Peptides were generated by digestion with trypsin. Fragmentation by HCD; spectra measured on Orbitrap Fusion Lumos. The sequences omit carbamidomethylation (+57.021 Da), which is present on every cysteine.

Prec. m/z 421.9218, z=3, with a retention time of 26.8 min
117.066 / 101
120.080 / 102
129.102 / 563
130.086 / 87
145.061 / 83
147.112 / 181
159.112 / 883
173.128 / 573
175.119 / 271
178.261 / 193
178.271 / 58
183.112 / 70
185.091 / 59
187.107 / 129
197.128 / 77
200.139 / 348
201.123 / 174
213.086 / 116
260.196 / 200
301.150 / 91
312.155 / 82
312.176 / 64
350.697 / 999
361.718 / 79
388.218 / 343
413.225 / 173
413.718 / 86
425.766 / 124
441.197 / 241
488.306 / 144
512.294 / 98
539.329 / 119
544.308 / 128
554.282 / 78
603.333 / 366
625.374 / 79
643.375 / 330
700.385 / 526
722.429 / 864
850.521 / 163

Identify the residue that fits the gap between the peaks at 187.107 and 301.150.
The gap amounts to 114.043; the matching residue is asparagine (N) at residue mass 114.043.

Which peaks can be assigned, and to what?
y1 = 175.119 | y2 = 312.176 | y3 = 413.225 | y4 = 512.294 | y5 = 625.374 | y6 = 722.429 | y6++ = 361.718 | y7 = 850.521 | y7++ = 425.766 | y9++ = 539.329 | b2 = 187.107 | b3 = 301.150 | a2 = 159.112

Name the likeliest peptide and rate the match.
SVNIKPLVTHR
Estimated probability: 0.99

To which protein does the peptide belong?
Sorbitol dehydrogenase (SORD, A0A2I3MAV2, Papio anubis), residues 315 to 325.